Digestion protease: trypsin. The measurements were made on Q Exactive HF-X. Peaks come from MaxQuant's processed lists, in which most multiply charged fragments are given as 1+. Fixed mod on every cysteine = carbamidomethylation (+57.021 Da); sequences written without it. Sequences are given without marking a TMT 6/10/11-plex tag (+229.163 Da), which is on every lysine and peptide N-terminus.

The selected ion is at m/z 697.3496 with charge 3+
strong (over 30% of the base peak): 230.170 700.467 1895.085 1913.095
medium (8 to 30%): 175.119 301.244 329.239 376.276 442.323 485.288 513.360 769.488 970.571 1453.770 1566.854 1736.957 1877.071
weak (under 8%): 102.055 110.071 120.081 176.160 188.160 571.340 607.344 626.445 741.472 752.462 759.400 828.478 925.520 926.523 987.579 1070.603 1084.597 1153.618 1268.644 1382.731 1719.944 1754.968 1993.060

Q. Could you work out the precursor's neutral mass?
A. 2089.027 Da, from (m/z − 1.00728) × 3.

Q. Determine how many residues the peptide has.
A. The peptide has 14 residues.

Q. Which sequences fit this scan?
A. VIAIDS[+79.9663]DAES[+79.9663]PAKR
How sure: 99%

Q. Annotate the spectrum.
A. y4 (700.467), intact tag (230.170), b1 (329.239), y7-98^2+ (485.288), b3 (513.360), b2 (442.323), y1 (175.119), a1 (301.244), y5-98 (769.488), b4 (626.445), b5 (741.472), b7-98 (925.520), imm. E (102.055), y8-98 (1084.597)

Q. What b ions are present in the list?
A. b1, b2, b3, b4 and b5.

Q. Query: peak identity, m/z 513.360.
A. m/z 513.360 is b3: the first 3 residues (VIA), charge 1+.